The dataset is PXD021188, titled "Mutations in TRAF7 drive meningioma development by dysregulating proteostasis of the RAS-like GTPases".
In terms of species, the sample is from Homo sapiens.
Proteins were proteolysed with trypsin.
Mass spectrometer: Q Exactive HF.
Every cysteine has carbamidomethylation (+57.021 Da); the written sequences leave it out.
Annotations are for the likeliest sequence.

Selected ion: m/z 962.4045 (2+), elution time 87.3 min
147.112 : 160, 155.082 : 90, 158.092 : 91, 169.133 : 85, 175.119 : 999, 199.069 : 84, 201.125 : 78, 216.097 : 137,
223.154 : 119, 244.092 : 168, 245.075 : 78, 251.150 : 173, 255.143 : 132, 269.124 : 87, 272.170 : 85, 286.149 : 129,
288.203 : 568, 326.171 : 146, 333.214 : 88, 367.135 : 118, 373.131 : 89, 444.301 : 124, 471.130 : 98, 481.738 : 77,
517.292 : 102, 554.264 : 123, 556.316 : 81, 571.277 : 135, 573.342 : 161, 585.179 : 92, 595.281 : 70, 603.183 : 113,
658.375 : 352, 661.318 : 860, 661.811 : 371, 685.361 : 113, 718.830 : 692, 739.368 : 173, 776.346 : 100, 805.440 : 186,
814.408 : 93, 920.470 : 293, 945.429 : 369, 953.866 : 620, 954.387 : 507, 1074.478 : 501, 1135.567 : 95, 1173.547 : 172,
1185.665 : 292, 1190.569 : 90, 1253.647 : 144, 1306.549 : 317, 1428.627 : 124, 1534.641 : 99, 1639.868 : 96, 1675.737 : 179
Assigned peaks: 175.119 y1 | 288.203 y2 | 444.301 y3 | 573.342 y4 | 481.738 y7(2+) | 1190.569 y9 | 661.318 y10(2+) | 718.830 y11(2+) | 776.346 y12(2+) | 244.092 b2 | 373.131 b3 | 603.183 b5 | 158.092 y1-NH3 | 556.316 y4-NH3 | 685.361 y5-NH3 | 814.408 y6-NH3 | 945.429 y7-NH3 | 1074.478 y8-NH3 | 1173.547 y9-NH3 | 1534.641 y12-NH3 | 471.130 b4-NH3 | 585.179 b5-H2O | 216.097 a2 | 245.075 int. ED | 286.149 int. ER
Ranking:
- NEEDDMVEMEEERLR (prob. 99%)
Theoretical neutral mass: 1922.7986 Da | Precursor error: -2.2 ppm | Bond coverage: 10 of 14 | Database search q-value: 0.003 | Protein: Nucleobindin-2 (NUCB2, P80303) | Residues: 282-296 | Species: Homo sapiens | Observed mass: 1922.794 Da | Residues the ladder does not order: N1-E2, V7-E8, M9-E11